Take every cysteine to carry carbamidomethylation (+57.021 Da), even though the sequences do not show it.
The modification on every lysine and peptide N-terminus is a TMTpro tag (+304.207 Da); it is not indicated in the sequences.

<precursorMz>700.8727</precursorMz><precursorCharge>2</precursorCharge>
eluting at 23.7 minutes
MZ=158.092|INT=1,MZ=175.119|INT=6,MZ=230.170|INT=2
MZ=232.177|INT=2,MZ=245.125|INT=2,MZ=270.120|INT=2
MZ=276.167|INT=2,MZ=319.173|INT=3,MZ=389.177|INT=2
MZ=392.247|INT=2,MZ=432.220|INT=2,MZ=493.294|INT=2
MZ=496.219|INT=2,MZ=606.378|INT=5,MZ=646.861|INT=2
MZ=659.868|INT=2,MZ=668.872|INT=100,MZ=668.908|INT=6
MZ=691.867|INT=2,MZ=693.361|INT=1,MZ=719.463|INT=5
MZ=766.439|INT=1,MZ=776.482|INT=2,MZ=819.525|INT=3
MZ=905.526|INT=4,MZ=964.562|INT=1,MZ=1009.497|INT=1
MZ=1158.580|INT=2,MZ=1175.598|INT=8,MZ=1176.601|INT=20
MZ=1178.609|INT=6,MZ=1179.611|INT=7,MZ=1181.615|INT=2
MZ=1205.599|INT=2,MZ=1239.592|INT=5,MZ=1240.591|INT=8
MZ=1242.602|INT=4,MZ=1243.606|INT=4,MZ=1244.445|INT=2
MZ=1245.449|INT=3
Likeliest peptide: STIIGESM[+15.9949]SR
Estimated confidence: 99%
Next best: none in contention
Modified residues: oxidation on M8
Theoretical neutral mass: 1399.7302 Da
Error: +0.5 ppm
Share of listed intensity explained: 58%
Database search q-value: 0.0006
Organism: Mus musculus
Observed mass: 1399.731 Da
Order not shown by the fragments: S7-S9
Peaks accounted for:
MZ=158.092|INT=1 y1-NH3,MZ=175.119|INT=6 y1,MZ=230.170|INT=2 ?
MZ=232.177|INT=2 ?,MZ=245.125|INT=2 y2-NH3,MZ=270.120|INT=2 ?
MZ=276.167|INT=2 ?,MZ=319.173|INT=3 ?,MZ=389.177|INT=2 y7-H2O^2+
MZ=392.247|INT=2 b1,MZ=432.220|INT=2 y4-CH4SO,MZ=493.294|INT=2 b2
MZ=496.219|INT=2 y4,MZ=606.378|INT=5 b3,MZ=646.861|INT=2 ?
MZ=659.868|INT=2 ?,MZ=668.872|INT=100 precursor-CH4SO^2+,MZ=668.908|INT=6 ?
MZ=691.867|INT=2 precursor-H2O^2+,MZ=693.361|INT=1 ?,MZ=719.463|INT=5 b4
MZ=766.439|INT=1 ?,MZ=776.482|INT=2 b5,MZ=819.525|INT=3 ?
MZ=905.526|INT=4 b6,MZ=964.562|INT=1 ?,MZ=1009.497|INT=1 y9
MZ=1158.580|INT=2 ?,MZ=1175.598|INT=8 ?,MZ=1176.601|INT=20 ?
MZ=1178.609|INT=6 ?,MZ=1179.611|INT=7 ?,MZ=1181.615|INT=2 ?
MZ=1205.599|INT=2 ?,MZ=1239.592|INT=5 ?,MZ=1240.591|INT=8 ?
MZ=1242.602|INT=4 ?,MZ=1243.606|INT=4 ?,MZ=1244.445|INT=2 ?
MZ=1245.449|INT=3 ?

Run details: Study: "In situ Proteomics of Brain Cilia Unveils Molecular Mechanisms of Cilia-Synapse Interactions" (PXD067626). The material is from Mus musculus. The sample: extract: streptavidin-enriched biotinylated proteins; fraction: fraction 5. Cleaved with trypsin. Note that fragmentation was by HCD.